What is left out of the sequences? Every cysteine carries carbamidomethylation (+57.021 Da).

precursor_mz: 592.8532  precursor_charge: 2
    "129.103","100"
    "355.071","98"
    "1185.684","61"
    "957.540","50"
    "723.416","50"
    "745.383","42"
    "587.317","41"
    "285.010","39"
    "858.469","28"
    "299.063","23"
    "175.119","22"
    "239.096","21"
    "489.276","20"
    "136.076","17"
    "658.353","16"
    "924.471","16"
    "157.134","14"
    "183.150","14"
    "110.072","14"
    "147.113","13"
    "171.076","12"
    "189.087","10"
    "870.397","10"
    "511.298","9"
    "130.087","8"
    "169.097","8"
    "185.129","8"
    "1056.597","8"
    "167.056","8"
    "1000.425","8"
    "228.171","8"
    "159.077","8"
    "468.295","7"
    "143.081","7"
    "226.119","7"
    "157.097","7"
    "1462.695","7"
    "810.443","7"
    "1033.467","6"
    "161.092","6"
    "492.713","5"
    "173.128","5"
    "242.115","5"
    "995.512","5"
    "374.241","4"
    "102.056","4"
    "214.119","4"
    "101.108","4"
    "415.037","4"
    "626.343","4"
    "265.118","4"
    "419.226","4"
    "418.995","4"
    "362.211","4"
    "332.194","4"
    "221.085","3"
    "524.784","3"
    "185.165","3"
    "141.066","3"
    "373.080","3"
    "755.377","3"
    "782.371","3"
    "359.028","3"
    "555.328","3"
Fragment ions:
147.11  y1
332.19  y4
419.23  y5
587.32  y7
658.35  y8
745.38  y9
858.47  y10
957.54  y11
1056.60  y12
228.17  b2
129.10  y1-H2O
130.09  y1-NH3
101.11  a1
Sequences that fit:
- KVVISAPASGGAK | 0.99
Elemental formula: C52H93N15O16
Theoretical neutral mass: 1183.6925 Da
Bond coverage: 9 of 12
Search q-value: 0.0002
Observed mass: 1183.692 Da
Order not fixed by the main ion series: P7-A8, G10-A12

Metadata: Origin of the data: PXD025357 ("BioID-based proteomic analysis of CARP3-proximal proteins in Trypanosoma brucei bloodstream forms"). Species: Trypanosoma brucei. Conditions of this sample: material: cells; time: bloodstream form. Proteolysis was carried out with trypsin. Instrument | Q Exactive. Processing: isotope clusters collapsed and converted to charge 1; other peaks left as measured.